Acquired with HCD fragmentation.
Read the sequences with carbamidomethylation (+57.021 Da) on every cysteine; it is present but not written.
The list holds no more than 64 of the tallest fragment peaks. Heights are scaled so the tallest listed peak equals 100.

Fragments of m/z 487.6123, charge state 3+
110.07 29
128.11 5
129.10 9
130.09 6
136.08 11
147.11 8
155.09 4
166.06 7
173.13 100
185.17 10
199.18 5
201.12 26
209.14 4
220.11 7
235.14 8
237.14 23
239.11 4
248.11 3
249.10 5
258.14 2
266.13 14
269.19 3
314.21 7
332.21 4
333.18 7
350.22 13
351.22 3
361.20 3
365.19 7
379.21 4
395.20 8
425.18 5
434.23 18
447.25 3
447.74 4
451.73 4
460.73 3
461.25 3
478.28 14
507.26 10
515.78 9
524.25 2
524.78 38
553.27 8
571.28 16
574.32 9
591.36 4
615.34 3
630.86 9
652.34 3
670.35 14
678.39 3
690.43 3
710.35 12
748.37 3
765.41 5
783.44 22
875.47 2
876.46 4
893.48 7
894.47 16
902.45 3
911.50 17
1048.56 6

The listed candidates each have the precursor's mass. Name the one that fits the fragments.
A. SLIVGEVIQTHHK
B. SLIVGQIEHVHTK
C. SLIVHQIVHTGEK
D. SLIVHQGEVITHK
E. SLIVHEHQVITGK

Answer: C
b and y ions that find a matching peak: 7 for A, 7 for B, 14 for C, 10 for D and 8 for E.

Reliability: 99%
Fragment ions:
110.07	H immonium
129.10	y1-H2O
130.09	y1-NH3
147.11	y1
173.13	a2
201.12	b2
209.14	int(VH-CO)
237.14	int(VH)
239.11	int(HT)
258.14	y2-H2O
266.13	int(HQ)
314.21	b3
333.18	y3
350.22	int(IVH)
365.19	int(VHQ)
379.21	int(HQI)
395.20	int(VHTG)
425.18	int(HTGE)
434.23	y4
447.25	y8-H2O 2+
447.74	y8-NH3 2+
478.28	int(IVHQ)
515.78	y9-H2O 2+
524.78	y9 2+
553.27	y5-H2O
571.28	y5
574.32	y10 2+
630.86	y11 2+
652.34	y6-H2O
670.35	y6
678.39	b6
783.44	y7
893.48	y8-H2O
894.47	y8-NH3
911.50	y8
1048.56	y9